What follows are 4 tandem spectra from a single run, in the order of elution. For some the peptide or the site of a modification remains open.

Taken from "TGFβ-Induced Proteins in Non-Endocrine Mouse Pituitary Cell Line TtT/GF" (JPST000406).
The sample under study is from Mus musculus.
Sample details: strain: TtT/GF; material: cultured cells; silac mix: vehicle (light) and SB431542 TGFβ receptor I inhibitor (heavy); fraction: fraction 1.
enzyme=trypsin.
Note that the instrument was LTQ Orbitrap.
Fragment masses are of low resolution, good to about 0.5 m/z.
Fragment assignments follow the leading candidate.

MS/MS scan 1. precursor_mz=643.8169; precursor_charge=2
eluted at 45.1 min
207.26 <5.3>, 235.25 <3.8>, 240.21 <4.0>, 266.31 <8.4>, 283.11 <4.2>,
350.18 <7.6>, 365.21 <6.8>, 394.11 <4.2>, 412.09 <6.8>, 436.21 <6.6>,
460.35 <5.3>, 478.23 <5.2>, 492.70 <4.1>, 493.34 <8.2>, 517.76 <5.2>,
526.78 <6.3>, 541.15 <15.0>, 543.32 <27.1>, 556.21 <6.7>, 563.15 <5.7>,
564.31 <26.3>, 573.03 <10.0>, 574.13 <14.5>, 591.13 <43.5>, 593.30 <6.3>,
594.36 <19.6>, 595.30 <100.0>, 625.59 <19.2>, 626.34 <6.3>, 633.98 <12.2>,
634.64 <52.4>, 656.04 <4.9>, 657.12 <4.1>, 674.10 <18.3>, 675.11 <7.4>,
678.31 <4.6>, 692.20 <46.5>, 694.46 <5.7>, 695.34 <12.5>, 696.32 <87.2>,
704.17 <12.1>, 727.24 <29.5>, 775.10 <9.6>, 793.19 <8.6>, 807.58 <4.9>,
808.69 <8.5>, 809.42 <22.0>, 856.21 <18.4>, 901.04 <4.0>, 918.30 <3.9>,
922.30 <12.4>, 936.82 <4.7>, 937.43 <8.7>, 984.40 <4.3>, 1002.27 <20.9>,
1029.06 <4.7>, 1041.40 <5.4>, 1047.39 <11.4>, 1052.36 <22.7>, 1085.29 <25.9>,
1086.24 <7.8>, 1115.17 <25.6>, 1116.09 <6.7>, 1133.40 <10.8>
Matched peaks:
240.21 → y2
595.30 → y5
696.32 → y6
809.42 → y7
937.43 → y8
1052.36 → y9
526.78 → y9^2
350.18 → b3
478.23 → b4
591.13 → b5
692.20 → b6
918.30 → b8
1047.39 → b9
678.31 → y6-H2O
574.13 → b5-NH3
674.10 → b6-H2O
563.15 → a5
634.64 → parent-H2O^2
Possible peptides:
  SFDQLTPEESK[+6.0201] - 0.99
Source protein: Calumenin (Calu, O35887) | Order not shown by the fragments: S1-F2, P7-E8, S10-K11

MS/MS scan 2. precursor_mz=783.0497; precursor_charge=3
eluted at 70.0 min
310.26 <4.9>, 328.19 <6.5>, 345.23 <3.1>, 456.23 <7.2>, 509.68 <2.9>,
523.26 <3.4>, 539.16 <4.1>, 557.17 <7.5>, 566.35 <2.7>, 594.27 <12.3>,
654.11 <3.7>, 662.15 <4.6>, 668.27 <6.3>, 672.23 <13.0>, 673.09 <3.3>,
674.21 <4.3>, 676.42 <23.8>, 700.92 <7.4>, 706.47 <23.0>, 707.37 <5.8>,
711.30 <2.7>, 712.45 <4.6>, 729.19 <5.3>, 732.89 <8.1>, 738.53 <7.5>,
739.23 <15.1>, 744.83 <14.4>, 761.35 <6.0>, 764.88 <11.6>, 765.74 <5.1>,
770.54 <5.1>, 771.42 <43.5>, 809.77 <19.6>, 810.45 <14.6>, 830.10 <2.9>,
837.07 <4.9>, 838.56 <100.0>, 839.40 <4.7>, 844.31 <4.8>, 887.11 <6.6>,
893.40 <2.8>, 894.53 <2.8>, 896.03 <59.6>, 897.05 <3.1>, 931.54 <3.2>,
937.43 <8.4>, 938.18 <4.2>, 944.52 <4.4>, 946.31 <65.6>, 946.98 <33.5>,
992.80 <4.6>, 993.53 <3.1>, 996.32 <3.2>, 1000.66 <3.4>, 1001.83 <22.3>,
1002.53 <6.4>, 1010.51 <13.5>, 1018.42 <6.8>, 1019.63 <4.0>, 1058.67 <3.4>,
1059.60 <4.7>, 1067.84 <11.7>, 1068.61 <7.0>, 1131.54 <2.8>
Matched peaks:
310.26 → y2
523.26 → y4
594.27 → y5
931.54 → y8
1018.42 → y9
1131.54 → y10
676.42 → y12^2
732.89 → y13^2
761.35 → y14^2
809.77 → y15^2
838.56 → y16^2
896.03 → y17^2
946.31 → y18^2
1067.84 → y20^2
744.83 → y21^3
328.19 → b3
456.23 → b4
557.17 → b5
672.23 → b6
729.19 → b7
996.32 → b10
937.43 → y18-H2O^2
539.16 → b5-H2O
711.30 → b7-H2O
1010.51 → y19^2 or b20-H2O^2
673.09 → b6 13C
Possible peptides:
  DPDQTDGPGLGYLSSHIANVER[+6.0201] - 0.99
Source protein: Gelsolin (Gsn, P13020) | Order not shown by the fragments: G11-Y12, S15-I17, N19-V20, E21-R22

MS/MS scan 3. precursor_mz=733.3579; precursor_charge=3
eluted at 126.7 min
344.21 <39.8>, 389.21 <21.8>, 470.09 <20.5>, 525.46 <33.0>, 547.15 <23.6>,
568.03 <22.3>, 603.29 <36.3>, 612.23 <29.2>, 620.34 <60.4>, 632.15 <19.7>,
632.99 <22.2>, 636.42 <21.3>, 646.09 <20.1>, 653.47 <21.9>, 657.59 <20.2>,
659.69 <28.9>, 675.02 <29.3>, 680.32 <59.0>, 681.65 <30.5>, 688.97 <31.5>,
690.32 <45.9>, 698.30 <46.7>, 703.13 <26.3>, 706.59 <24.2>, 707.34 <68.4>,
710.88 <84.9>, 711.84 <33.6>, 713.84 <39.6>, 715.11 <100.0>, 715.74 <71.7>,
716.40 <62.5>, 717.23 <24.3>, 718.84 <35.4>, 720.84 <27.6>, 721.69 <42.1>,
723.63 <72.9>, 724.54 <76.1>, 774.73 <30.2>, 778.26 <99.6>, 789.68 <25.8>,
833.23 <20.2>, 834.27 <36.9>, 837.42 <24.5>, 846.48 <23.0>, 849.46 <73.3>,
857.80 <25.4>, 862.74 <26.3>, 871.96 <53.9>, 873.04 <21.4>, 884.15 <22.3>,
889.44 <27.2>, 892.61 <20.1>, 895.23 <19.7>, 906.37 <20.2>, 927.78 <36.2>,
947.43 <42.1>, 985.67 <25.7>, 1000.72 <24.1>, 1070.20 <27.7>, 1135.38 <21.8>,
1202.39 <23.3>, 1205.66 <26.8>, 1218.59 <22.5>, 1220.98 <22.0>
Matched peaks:
344.21 → y2
620.34 → y4
707.34 → y5
778.26 → y6
849.46 → y7
834.27 → b8
947.43 → b9
710.88 → b14^2
927.78 → b18^2
Possible peptides:
  AGYTDQVVIGMDVAASEFYR[+6.0201] - 0.90
Source protein: Alpha-enolase (Eno1, P17182) | Order not shown by the fragments: A1-V8, G10-V13, E17-F18, Y19-R20

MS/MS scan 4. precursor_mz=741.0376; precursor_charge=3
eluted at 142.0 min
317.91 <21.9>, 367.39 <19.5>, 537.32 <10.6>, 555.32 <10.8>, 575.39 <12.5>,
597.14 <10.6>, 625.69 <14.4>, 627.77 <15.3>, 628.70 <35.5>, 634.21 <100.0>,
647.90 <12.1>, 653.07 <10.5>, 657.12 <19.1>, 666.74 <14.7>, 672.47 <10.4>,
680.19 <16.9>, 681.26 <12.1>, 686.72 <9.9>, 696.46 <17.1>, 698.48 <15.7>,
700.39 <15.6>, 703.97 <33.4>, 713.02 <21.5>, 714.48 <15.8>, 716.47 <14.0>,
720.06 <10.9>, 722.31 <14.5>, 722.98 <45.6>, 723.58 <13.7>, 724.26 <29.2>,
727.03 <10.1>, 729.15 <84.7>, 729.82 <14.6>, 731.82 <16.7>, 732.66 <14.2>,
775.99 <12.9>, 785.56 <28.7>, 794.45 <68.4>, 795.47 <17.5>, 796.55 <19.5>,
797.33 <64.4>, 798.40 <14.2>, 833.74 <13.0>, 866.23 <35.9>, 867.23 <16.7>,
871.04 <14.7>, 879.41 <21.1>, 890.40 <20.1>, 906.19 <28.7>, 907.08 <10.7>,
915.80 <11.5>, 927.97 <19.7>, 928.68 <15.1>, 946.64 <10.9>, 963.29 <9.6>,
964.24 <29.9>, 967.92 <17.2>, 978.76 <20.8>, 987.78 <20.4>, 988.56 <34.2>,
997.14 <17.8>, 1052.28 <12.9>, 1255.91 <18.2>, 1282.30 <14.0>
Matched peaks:
537.32 → y5
634.21 → y6
797.33 → y7
666.74 → y13^2
722.98 → y14^2
915.80 → y18^2
997.14 → y19^2
890.40 → b8
713.02 → b14^2
794.45 → b15^2
927.97 → b18^2
703.97 → b14-H2O^2
798.40 → y7 13C
Possible peptides:
  DLYANTVLSGGTTMYPGIADR[+6.0201] - 0.45
  DLYANTVLSGGTTMYPGLADR[+6.0201] - 0.45
These differ only by I and L, which have the same mass.